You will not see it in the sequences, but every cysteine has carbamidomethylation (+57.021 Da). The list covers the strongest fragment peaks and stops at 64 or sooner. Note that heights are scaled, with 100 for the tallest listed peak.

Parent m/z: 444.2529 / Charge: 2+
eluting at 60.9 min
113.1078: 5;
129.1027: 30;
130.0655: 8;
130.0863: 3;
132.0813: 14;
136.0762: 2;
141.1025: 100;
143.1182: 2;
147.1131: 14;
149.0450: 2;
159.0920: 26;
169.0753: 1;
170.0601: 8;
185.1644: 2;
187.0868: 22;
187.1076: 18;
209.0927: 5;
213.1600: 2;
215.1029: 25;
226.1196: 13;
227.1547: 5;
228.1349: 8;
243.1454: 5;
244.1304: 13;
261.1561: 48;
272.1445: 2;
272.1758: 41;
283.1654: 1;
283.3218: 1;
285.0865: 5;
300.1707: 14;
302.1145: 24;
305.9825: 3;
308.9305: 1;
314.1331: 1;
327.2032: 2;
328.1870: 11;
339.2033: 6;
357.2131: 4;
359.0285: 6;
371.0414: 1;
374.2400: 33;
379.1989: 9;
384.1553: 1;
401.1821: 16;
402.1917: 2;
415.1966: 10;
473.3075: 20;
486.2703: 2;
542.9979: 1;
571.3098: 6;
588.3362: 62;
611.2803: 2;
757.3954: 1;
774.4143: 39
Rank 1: LWDVLNK, 99%
Formula: C42H66N10O11; Explained intensity: 69%; Cleavages seen: 6 of 6; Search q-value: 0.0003; Neutral mass: 886.491 Da
Matched peaks: 588.3362 -> y5 | 261.1561 -> y2 | 272.1758 -> a2 | 774.4143 -> y6 | 374.2400 -> y3 | 129.1027 -> y1-H2O | 159.0920 -> immonium W | 215.1029 -> int. DV | 302.1145 -> int. WD | 473.3075 -> y4 | 187.1076 -> int. DV-CO | 401.1821 -> int. WDV | 300.1707 -> b2 | 147.1131 -> y1 | 244.1304 -> y2-NH3 | 328.1870 -> int. DVL | 415.1966 -> b3 | 379.1989 -> y6-NH3^2 | 228.1349 -> int. LN | 571.3098 -> y5-NH3 | 243.1454 -> y2-H2O | 357.2131 -> y3-NH3 | 130.0863 -> y1-NH3 | 185.1644 -> int. VL-CO | 213.1600 -> int. VL | 327.2032 -> int. VLN | 757.3954 -> y6-NH3

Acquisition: Sample: Clostridioides difficile 630. Sample conditions: strain: 630; material: spores; extract: total spore proteins, urea 8 M. Peptides were produced with trypsin as the protease. MS/MS on Q Exactive HF, fragmentation by HCD.